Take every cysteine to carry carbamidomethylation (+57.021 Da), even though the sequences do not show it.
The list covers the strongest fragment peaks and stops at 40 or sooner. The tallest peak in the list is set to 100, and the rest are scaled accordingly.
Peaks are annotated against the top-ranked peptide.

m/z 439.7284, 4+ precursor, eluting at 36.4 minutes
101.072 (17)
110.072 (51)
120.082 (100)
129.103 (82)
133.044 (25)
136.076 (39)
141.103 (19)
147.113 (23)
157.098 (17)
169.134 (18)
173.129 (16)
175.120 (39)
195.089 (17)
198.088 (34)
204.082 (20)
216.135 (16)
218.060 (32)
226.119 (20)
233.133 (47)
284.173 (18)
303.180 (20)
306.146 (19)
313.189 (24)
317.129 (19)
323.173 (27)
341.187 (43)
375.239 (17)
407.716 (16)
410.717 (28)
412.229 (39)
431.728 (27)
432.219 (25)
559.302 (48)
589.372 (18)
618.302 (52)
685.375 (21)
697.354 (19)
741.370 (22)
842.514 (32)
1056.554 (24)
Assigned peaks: 147.113 -> y(1) | 284.173 -> y(2) | 412.229 -> y(4) | 559.302 -> y(5) | 1056.554 -> y(10) | 157.098 -> b(2) | 317.129 -> b(3) | 129.103 -> a(2) | 313.189 -> int. PSK | 110.072 -> imm. H | 120.082 -> imm. F | 133.044 -> imm. C(cam)
Suggested sequence: VGCAPSKGPETLFAGHK
Confidence: confident, 99%
Modified residues: only the fixed ones | Monoisotopic mass: 1754.8774 Da | Precursor mass error: +4.0 ppm | Intensity explained: 40% | Cleavages seen: 7 of 16 | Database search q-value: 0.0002 | Observed mass: 1754.884 Da | Residues the ladder does not order: V1-G2, A4-K7, G8-L12, A14-G15

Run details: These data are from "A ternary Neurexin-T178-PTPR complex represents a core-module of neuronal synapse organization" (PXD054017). The study covers Mus musculus and Rattus norvegicus. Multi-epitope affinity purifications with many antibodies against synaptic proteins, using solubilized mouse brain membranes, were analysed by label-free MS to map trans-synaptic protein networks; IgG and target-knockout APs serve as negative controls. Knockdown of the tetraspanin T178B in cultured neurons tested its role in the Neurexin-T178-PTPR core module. The digesting enzyme was trypsin. The peptide ions were fragmented by HCD.